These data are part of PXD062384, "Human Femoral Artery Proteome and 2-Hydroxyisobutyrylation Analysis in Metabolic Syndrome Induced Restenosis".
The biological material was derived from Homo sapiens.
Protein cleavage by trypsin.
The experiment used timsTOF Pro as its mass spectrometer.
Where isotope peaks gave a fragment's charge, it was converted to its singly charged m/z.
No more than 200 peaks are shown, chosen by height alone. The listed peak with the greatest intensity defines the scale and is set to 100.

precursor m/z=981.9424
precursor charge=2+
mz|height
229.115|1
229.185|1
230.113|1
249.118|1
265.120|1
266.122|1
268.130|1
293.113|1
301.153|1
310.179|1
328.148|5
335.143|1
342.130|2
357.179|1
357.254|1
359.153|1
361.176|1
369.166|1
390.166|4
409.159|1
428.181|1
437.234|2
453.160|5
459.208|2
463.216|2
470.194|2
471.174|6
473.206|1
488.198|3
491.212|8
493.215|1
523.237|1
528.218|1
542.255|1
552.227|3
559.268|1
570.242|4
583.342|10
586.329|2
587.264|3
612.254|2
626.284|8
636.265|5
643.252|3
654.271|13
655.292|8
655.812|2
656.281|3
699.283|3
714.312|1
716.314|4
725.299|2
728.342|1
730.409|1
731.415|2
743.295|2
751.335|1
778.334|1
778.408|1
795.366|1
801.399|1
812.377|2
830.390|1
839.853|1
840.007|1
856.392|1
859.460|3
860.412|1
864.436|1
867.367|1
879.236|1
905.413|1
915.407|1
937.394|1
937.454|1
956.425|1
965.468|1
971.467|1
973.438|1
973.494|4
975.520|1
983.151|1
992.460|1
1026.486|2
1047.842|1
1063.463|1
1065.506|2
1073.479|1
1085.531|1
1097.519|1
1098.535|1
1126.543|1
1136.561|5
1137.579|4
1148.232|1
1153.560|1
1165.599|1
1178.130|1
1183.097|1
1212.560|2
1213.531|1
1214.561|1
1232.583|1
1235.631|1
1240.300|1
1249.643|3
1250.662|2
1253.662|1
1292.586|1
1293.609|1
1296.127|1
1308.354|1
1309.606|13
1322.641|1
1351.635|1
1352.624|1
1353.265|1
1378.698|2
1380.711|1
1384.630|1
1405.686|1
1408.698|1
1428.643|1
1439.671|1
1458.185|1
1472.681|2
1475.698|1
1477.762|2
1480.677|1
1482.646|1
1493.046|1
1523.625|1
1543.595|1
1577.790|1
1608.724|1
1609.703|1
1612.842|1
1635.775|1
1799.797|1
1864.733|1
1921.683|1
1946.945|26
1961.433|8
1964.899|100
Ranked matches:
  TPEYYPN[Deamidated]AGLIMNYC[Carbamidomethyl]R (prob. 99%)
Molecular formula: C87H127N21O27S2
Bonds covered: 10 of 15
Source protein: Apolipoprotein(a) (LPA, P08519)
Organism: Homo sapiens
Neutral mass: 1961.870 Da
Residues the ladder does not order: T1-E3, G9-L10, N13-Y14, C15-R16
Interpreted peaks: 335.14 y2 +C[Carbamidomethyl]R, 612.25 y4 +NY, 743.30 y5 +M, 856.39 y6 +I, 1026.49 y8 +GL, 1097.52 y9 +A, 1212.56 y10 +N[Deamidated], 1309.61 y11 +P, 655.29 y11²⁺, 1472.68 y12 +Y, 328.15 b3 +TPE, 491.21 b4 +Y, 654.27 b5 +Y, 751.34 b6 +P, 937.39 b8 +N[Deamidated]A, 1351.64 b12, 1292.59 y11-NH3, 473.21 b4-H2O, 636.27 b5-H2O, 463.22 a4, 626.28 a5, 973.44 precursor-NH3²⁺, 357.18 internal-N[Deamidated]AGL, 390.17 internal-PEY